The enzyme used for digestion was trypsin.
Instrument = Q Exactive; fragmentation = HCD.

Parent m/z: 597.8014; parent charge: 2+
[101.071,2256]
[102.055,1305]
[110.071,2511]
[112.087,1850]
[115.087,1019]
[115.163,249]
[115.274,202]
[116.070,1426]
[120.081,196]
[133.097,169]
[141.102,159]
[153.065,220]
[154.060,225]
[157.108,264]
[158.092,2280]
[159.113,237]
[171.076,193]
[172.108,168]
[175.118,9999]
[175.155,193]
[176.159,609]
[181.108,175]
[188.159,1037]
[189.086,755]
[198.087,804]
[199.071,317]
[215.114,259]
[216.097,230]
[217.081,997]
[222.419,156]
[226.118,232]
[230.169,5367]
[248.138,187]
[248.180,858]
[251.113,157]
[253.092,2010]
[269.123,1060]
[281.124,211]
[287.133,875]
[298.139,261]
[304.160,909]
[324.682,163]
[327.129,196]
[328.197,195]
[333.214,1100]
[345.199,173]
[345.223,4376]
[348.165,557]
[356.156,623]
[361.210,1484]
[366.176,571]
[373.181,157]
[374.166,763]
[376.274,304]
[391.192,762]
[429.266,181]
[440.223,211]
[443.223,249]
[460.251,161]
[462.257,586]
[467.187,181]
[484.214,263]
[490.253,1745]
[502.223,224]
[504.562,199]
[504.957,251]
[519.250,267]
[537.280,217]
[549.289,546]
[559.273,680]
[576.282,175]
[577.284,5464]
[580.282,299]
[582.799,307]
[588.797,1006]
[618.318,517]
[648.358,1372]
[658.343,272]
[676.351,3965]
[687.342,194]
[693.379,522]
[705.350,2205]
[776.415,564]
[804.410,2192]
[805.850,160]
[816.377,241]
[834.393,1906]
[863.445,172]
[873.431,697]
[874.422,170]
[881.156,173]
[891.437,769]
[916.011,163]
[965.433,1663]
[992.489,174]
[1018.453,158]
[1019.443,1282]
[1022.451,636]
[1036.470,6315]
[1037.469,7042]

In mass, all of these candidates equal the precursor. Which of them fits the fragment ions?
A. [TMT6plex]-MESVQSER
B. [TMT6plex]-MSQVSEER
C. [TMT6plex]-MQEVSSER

The answer is A, [TMT6plex]-MESVQSER.

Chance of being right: 0.99
Fragment matches:
| m/z | ion |
|---|---|
| 175.118 | y(1) |
| 304.160 | y(2) |
| 391.192 | y(3) |
| 519.250 | y(4) |
| 618.318 | y(5) |
| 705.350 | y(6) |
| 834.393 | y(7) |
| 361.210 | b(1) |
| 490.253 | b(2) |
| 577.284 | b(3) |
| 676.351 | b(4) |
| 804.410 | b(5) |
| 891.437 | b(6) |
| 157.108 | y(1)-H2O |
| 158.092 | y(1)-NH3 |
| 287.133 | y(2)-NH3 |
| 373.181 | y(3)-H2O |
| 374.166 | y(3)-NH3 |
| 502.223 | y(4)-NH3 |
| 687.342 | y(6)-H2O |
| 816.377 | y(7)-H2O |
| 559.273 | b(3)-H2O |
| 658.343 | b(4)-H2O |
| 873.431 | b(6)-H2O |
| 874.422 | b(6)-NH3 |
| 333.214 | a(1) |
| 462.257 | a(2) |
| 549.289 | a(3) |
| 648.358 | a(4) |
| 776.415 | a(5) |
| 863.445 | a(6) |
| 588.797 | precursor-H2O²⁺ |
| 189.086 | internal ES-CO |
| 198.087 | internal QS-H2O |
| 199.071 | internal ES-H2O |
| 216.097 | internal QS |
| 217.081 | internal ES |
| 101.071 | imm. Q |
| 102.055 | imm. E |
| 112.087 | imm. R-NH3 |
| 230.169 | intact tag |